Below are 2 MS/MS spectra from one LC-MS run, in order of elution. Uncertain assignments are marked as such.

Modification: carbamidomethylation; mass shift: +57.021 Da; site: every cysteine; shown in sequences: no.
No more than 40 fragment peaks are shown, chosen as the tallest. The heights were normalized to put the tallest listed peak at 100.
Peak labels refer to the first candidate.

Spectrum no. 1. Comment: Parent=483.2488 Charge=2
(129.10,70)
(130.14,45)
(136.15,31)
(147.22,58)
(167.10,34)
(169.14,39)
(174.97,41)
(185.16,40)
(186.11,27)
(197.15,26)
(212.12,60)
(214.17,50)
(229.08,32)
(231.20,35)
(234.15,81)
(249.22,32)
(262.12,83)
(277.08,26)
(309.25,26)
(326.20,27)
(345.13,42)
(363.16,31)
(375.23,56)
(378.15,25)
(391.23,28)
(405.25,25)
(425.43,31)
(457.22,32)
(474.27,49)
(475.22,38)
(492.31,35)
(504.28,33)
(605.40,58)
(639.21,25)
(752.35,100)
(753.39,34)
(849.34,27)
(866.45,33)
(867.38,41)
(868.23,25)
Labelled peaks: {"147.22": "y1", "262.12": "y2", "375.23": "y3", "504.28": "y4", "605.40": "y5", "752.35": "y6", "866.45": "y7", "214.17": "b2", "129.10": "y1-H2O", "849.34": "y7-NH3", "197.15": "b2-NH3", "474.27": "prec-H2O(2+)", "753.39": "y6 13C"}
Assignment: VNFTEIDK, firm, 99%
Protein: ATPase family gene 2 protein homolog A (AFG2A, Q8NB90)
Measured neutral mass: 964.483 Da
Residues the ladder does not order: none

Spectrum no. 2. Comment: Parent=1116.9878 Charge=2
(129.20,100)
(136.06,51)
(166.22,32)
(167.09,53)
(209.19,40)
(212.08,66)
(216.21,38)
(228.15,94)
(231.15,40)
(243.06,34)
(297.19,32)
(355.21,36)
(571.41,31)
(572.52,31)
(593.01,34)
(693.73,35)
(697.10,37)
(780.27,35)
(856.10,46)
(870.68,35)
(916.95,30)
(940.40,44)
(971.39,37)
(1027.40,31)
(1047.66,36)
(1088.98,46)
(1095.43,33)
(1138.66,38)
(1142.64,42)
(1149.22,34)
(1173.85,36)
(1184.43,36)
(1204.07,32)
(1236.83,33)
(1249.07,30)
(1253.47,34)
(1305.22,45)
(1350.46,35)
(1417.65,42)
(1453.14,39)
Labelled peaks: no ion series assigned
Assignment: unidentified
Measured neutral mass: 2231.961 Da

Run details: The analysed material came from Homo sapiens. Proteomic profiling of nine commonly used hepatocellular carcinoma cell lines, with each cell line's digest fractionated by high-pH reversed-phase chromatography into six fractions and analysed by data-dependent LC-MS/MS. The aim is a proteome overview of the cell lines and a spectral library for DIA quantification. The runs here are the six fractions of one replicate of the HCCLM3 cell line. Experimental condition: run type: fraction series; strain: HCCLM3; material: cultured cells; health: hepatocellular carcinoma; medium: DMEM with 10% fetal bovine serum; extract: whole-cell lysate tryptic peptides, high-pH reversed-phase fractionated; fraction: 2. Proteins were digested with trypsin. The instrument in this experiment was Q Exactive HF; ions were fragmented by HCD. Expect fragment mass errors of up to 0.5 m/z.